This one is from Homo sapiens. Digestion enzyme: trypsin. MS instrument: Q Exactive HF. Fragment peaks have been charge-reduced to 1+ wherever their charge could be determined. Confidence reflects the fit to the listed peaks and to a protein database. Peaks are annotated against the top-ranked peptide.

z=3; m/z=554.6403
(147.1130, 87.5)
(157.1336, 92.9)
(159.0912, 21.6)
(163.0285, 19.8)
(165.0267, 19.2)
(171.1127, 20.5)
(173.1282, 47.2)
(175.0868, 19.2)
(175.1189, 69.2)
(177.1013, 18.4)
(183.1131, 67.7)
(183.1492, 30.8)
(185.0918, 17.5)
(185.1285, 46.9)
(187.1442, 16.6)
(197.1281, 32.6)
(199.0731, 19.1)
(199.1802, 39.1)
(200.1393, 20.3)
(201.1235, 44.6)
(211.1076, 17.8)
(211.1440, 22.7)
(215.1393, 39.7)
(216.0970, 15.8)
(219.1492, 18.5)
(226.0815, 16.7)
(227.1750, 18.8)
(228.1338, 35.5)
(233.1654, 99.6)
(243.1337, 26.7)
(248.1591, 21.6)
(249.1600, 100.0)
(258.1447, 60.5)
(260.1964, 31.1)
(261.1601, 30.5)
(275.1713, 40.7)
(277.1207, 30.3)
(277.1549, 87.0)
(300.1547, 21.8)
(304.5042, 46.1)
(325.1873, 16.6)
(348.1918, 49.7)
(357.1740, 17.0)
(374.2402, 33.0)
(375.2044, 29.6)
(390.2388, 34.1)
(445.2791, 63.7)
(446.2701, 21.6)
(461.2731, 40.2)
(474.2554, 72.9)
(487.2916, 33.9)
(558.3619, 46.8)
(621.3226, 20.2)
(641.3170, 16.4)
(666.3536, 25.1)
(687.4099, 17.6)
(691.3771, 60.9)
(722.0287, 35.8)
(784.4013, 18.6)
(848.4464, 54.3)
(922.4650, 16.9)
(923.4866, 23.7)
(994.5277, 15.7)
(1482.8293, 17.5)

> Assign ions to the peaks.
[(147.1130, "y1"), (275.1713, "y2"), (374.2402, "y3"), (445.2791, "y4"), (558.3619, "y5"), (687.4099, "y6"), (277.1549, "b2"), (390.2388, "b3"), (461.2731, "b4"), (258.1447, "y2-NH3"), (249.1600, "a2"), (348.1918, "int. YLA")]

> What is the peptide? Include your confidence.
IYLAIESANELAVQK
Posterior probability: 99%